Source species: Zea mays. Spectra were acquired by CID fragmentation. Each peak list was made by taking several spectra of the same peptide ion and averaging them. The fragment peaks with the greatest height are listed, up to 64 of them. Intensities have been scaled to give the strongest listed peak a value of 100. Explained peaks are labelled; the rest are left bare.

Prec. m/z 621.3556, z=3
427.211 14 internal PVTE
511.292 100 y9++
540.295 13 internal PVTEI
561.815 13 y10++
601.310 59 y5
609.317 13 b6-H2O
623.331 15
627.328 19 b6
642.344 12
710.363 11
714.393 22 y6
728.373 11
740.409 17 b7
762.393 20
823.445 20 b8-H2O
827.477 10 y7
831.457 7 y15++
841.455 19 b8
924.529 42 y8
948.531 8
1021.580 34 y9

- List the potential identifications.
  - ISPVTEITPPLIPEDLK (confidence 99%)

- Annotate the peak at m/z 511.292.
  Peak m/z 511.292 -> y9++: the last 9 residues (PPLIPEDLK), charge 2+.